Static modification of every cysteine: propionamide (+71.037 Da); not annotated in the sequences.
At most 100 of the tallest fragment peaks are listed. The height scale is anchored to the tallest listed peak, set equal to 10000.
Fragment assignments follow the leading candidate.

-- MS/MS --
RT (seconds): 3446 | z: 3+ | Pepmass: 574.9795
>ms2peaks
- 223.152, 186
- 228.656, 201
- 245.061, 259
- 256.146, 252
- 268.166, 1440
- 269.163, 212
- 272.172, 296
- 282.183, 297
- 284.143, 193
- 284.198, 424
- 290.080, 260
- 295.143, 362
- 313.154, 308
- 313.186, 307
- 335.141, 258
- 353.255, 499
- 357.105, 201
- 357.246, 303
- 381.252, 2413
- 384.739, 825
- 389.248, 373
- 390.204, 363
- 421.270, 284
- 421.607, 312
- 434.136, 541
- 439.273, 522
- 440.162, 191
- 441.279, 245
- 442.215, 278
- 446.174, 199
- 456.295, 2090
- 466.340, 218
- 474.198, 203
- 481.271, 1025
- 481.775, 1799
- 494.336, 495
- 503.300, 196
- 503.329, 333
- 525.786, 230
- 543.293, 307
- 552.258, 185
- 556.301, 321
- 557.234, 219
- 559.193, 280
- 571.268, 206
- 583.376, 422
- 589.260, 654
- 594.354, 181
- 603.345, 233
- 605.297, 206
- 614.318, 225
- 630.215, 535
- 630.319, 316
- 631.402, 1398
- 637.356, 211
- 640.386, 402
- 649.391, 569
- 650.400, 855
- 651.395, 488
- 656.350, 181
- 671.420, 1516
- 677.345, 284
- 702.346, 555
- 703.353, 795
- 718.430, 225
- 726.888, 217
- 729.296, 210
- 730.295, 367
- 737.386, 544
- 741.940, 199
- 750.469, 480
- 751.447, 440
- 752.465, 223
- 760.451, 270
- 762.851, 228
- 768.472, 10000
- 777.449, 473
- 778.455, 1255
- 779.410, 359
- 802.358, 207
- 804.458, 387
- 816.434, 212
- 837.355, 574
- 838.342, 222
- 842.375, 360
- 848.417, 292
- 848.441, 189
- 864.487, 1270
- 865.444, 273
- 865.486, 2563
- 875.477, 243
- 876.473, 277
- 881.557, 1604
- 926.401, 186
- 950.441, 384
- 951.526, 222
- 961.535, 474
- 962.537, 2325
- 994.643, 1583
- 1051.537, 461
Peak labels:
  456.295 y4+
  671.420 y6+
  768.472 y7+
  384.739 y7++
  881.557 y8+
  441.279 y8++
  994.643 y9+
  631.402 y12++
  718.430 y13++
  804.458 y15++
  630.215 b6+
  729.296 b7+
  842.375 b8+
  439.273 y4-NH3+
  750.469 y7-H2O+
  751.447 y7-NH3+
  268.166 internal-PAV
  282.183 internal-PLA
  284.198 internal-AVL
  313.186 internal-PSK
  381.252 internal-PAVL
  442.215 internal-CPAV
  494.336 internal-PAVLI
Suggested sequence: DGDCPAVLIPSKPLAR (firm)
Mods: only the fixed ones
Elemental formula: C75H127N21O23S
Precursor error: +1.9 ppm
Cleavages seen: 9 of 15
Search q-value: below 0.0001
Residues the ladder does not order: G2-D3, P5-A6, S11-K12, P13-R16

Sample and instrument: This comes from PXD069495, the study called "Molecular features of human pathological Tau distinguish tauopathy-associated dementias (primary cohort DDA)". The specimen is from Homo sapiens. Experimental condition: material: cerebral cortex; clinical group: Alzheimer disease; extract: sarkosyl-insoluble fraction. Digested with trypsin. The data come from timsTOF Pro.